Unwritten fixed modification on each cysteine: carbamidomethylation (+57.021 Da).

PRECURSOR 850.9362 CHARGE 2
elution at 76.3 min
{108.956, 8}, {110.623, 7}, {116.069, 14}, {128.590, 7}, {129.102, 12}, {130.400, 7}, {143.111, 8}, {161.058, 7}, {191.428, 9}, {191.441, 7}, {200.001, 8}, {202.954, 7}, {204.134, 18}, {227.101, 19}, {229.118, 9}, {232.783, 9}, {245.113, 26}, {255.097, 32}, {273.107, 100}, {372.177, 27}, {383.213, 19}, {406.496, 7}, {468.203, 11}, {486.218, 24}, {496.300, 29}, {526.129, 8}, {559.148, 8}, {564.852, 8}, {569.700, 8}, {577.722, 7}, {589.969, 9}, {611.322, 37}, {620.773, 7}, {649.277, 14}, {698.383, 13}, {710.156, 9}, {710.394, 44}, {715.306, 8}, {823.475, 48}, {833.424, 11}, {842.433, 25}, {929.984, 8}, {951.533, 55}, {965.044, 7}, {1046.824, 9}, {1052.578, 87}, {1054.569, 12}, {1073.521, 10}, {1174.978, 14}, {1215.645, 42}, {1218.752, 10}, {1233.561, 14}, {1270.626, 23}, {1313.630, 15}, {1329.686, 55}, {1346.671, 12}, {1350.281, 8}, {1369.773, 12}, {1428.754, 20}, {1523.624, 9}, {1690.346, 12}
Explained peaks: y3 +HAR (383.213) | y4 +L (496.300) | y5 +D (611.322) | y6 +V (710.394) | y7 +L (823.475) | y8 +Q (951.533) | y9 +T (1052.578) | y10 +Y (1215.645) | y11 +N (1329.686) | y12 +V (1428.754) | b2 +[Acetyl]-TE (273.107) | b3 +V (372.177) | b4 +N (486.218) | b5 +Y (649.277) | b2-H2O (255.097) | b4-H2O (468.203) | a1 (116.069) | a2 (245.113) | EV internal (229.118)
Candidate: [Acetyl]-TEVNYTQLVDLHAR (prob. 99%)
Theoretical neutral mass: 1699.8529 Da; Error: +2.9 ppm; Cleavages seen: 10 of 13; Protein's organism: Homo sapiens

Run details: The sample was sourced from Homo sapiens. Digest: trypsin. How were the ions fragmented? By HCD.